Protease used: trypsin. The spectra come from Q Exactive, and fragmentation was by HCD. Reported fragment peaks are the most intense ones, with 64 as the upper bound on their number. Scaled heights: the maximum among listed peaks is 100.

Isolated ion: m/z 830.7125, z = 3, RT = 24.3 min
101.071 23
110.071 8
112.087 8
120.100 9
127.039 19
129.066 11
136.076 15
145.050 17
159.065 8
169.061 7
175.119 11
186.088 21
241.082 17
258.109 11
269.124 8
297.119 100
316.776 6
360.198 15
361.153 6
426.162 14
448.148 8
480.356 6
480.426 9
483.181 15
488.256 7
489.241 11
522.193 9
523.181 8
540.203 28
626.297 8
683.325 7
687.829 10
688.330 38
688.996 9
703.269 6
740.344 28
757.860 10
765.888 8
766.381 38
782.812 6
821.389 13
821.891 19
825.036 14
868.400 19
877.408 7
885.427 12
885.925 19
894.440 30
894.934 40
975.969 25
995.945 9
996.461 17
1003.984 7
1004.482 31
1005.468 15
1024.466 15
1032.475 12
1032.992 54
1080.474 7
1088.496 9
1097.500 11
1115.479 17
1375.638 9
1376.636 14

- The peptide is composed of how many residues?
  The peptide has 23 residues.

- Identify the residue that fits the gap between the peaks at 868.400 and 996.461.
  They sit 128.061 apart, and that matches glutamine (Q) (residue mass 128.059).

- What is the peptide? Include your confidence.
  [Gln->pyro-Glu]-QGQEGGYQQRPPGQQQGGHEQGR - 99%

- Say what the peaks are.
  * 101.071 = imm. Q
* 110.071 = imm. H
* 112.087 = imm. R-17
* 136.076 = imm. Y
* 169.061 = b2
* 175.119 = y1
* 186.088 = internal GQ
* 258.109 = internal QE
* 269.124 = a3
* 297.119 = b3
* 360.198 = y3
* 426.162 = b4
* 483.181 = b5
* 489.241 = y4
* 522.193 = b6-18
* 523.181 = b6-17
* 540.203 = b6
* 626.297 = y5
* 683.325 = y6
* 688.330 = y13^2
* 703.269 = b7
* 740.344 = y7
* 757.860 = y14-17^2
* 766.381 = y14^2
* 821.389 = y15-18^2
* 821.891 = y15-17^2
* 825.036 = precursor-17^3
* 868.400 = y8
* 885.427 = y16-18^2
* 885.925 = y16-17^2
* 894.440 = y16^2
* 894.934 = y16^2 isotope
* 975.969 = y17^2
* 996.461 = y9
* 1004.482 = y18^2
* 1024.466 = y19-17^2
* 1032.992 = y19^2
* 1088.496 = y20-18^2
* 1097.500 = y20^2
* 1115.479 = b10
* 1375.638 = y13
* 1376.636 = y13 isotope

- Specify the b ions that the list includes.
  b2, b3, b4, b5, b6, b7 and b10.

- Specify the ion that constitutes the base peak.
  The peak at m/z 297.119 is assigned to b3, which represents the first 3 residues (QGQ), charge 1+.

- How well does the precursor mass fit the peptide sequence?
  By calculation the m/z is 830.7133, which means an error of -1.0 ppm.